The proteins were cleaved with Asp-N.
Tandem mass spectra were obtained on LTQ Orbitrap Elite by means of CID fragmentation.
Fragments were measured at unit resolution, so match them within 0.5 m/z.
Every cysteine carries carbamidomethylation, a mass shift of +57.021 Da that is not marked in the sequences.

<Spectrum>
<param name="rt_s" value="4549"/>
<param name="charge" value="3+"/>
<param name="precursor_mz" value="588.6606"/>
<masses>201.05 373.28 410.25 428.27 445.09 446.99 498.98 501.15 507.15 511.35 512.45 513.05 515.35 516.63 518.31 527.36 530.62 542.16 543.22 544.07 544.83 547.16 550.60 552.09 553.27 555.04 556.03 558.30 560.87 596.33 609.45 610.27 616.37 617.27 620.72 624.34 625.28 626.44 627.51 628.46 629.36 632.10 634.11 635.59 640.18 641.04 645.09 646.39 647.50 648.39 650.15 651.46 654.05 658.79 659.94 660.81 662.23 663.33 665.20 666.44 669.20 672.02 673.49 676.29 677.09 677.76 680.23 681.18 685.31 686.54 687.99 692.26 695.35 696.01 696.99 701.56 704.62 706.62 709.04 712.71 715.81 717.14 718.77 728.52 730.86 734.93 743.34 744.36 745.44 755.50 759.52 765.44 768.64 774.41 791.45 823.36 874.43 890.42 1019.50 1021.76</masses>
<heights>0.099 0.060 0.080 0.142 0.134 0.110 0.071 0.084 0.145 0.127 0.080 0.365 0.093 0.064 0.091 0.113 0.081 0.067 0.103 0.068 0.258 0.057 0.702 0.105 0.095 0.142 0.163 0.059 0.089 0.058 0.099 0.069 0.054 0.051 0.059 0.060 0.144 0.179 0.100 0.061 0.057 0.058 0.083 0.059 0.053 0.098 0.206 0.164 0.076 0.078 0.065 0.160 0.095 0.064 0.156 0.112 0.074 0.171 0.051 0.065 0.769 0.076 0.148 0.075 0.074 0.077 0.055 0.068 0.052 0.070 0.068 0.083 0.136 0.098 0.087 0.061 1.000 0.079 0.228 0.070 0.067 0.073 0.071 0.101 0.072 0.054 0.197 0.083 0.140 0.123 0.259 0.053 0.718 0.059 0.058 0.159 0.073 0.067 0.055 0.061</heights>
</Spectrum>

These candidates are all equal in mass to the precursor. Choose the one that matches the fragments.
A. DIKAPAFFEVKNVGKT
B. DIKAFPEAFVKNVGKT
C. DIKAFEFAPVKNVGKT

Best fit: A
Per candidate, the matched b and y ions number 20 for A, 16 for B and 14 for C.

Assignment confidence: confident, 99%
Assignments:
a2 201.05
b4-18 410.25
b4 428.27
y9^2 511.35
y14^3 513.05
y5 518.31
y15^3 550.60
b6 596.33
y6 646.39
y6 13C 647.50
y12^2 669.20
y13^2 704.62
y7-17 728.52
b7 743.34
b7 13C 744.36
y7 745.44
y14^2 768.64
b15^2 823.36
y8 874.43
b8 890.42
b9 1019.50